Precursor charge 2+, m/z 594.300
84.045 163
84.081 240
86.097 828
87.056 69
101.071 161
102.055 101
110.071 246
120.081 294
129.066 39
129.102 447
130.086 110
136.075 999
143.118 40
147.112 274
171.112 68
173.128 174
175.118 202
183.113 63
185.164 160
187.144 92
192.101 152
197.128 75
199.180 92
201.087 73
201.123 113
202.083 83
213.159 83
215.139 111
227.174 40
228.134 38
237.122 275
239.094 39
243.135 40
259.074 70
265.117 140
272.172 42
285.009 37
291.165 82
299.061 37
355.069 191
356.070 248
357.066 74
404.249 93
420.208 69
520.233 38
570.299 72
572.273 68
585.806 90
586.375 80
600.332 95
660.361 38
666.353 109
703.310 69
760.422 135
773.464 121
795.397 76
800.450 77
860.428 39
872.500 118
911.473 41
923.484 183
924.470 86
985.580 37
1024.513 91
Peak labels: y1 +K 147.112; y3 +GS 291.165; y4 +L 404.249; y7 +EQV 760.422; y8 +Y 923.484; b2 +YT 265.117; y1-H2O 129.102; y1-NH3 130.086; a2 237.122; imm(E-H2O) 84.045; imm(K-NH3) 84.081; imm(L/I) 86.097; imm(Q) 101.071; imm(E) 102.055; imm(Y) 136.075
Best hit: YTYEQVLGSK
Probability: 99%
Mods: none | Chemical formula: C54H82N12O18 | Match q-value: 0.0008 | Neutral mass: 1186.585 Da

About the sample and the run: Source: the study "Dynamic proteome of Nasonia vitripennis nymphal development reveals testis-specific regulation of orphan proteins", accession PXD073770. The sample analysed here came from Nasonia vitripennis. Proteins were subjected to digestion with trypsin. MS/MS acquired on Q Exactive HF.